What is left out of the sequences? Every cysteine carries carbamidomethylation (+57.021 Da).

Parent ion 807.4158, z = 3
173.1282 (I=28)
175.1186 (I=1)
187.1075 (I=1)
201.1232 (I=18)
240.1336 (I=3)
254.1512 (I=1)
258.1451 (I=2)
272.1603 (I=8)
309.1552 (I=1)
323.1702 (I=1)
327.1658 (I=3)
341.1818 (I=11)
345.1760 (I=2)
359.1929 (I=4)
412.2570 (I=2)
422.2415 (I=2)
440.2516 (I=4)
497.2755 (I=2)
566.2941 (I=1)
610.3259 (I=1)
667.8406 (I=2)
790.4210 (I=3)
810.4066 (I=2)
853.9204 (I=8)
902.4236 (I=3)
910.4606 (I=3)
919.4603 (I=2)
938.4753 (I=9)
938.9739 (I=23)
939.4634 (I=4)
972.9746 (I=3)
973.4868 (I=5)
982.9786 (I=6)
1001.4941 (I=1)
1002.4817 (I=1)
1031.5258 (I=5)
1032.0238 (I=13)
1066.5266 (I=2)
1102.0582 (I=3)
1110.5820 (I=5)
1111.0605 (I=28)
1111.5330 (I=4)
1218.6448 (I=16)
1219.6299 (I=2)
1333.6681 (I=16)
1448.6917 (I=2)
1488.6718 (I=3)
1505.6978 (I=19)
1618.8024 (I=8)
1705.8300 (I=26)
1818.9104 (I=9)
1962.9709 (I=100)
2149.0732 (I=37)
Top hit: SIASVSGLSIGDDSLVESSTSRPR - 0.99
Modified residues: none
Precursor error: +2.7 ppm
Share of listed intensity explained: 71%
Bonds covered: 15 of 23
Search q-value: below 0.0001
Organism: Sordaria macrospora
Precursor neutral mass: 2419.226 Da
Order taken from the database: S1-I2, I10-G11, S14-V16, S18-R22
Ion assignments: 175.1186 y1, 790.4210 y7, 919.4603 y8, 1218.6448 y11, 1333.6681 y12, 1448.6917 y13, 1618.8024 y15, 1705.8300 y16, 1818.9104 y17, 938.4753 y18^2, 1962.9709 y19, 1031.5258 y20^2, 201.1232 b2, 272.1603 b3, 359.1929 b4, 2149.0732 b22, 902.4236 y8-NH3, 1001.4941 y9-NH3, 972.9746 y19-H2O^2, 973.4868 y19-NH3^2, 1102.0582 y22-NH3^2, 254.1512 b3-H2O, 341.1818 b4-H2O, 440.2516 b5-H2O, 1066.5266 b22-NH3^2, 173.1282 a2, 187.1075 SV internal, 240.1336 ASV-H2O internal, 258.1451 ASV internal, 345.1760 ASVS internal

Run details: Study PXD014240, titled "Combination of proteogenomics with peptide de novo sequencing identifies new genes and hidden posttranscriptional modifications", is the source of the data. The material is from Sordaria macrospora. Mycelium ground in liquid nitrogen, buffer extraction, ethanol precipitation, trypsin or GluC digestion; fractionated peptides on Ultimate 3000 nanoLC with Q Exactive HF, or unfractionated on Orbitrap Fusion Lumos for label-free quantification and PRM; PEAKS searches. Peptides were generated by digestion with trypsin.